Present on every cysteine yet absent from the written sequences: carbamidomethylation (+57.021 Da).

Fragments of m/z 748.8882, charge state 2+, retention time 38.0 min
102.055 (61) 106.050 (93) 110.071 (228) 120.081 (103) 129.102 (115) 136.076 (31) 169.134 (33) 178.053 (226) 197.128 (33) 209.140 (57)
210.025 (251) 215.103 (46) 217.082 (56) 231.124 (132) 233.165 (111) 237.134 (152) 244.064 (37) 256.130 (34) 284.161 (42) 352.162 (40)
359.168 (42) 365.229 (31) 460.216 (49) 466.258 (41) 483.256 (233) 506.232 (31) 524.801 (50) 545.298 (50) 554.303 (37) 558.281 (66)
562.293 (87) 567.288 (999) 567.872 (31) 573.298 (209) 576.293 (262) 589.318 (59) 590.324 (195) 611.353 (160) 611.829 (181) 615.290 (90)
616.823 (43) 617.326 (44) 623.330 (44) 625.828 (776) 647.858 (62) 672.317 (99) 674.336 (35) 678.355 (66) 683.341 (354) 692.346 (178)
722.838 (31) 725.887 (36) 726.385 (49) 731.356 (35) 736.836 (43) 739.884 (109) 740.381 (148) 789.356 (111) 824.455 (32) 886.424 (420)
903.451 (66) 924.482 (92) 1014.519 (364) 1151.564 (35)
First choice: SDRTIPTDKHVDL (prob. 0.99)
Chemical formula: C63H105N19O23
Matched intensity: 64%
Bonds covered: 10 of 12
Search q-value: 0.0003
Protein match: Sterol carrier protein 2 (SCP2, P22307)
Precursor neutral mass: 1495.762 Da
Peak identities:
  110.071 imm. H
  209.140 int HV-28
  215.103 int VD
  217.082 int TD
  237.134 int HV
  352.162 int HVD
  359.168 b3
  365.229 int KHV
  460.216 b4
  483.256 y4
  567.288 b10-18^2+
  573.298 b5
  576.293 b10^2+
  611.353 y5
  616.823 b11-18^2+
  617.326 b11-18^2+ isotope
  625.828 b11^2+
  647.858 y11^2+
  674.336 b12-18^2+
  678.355 int PTDKHV
  683.341 b12^2+
  726.385 y6
  739.884 precursor-18^2+
  740.381 precursor-17^2+
  886.424 b8
  924.482 y8
  1014.519 b9

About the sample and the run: Species: Homo sapiens. Recorded for this sample: material: prefrontal cortex, sarkosyl-insoluble filament extract; clinical group: FTLD-TDP type C; extract: sarkosyl-insoluble, chymotrypsin digest; fraction: 1. Digestion enzyme: chymotrypsin. Acquisition details: instrument Q Exactive Plus, fragmentation HCD.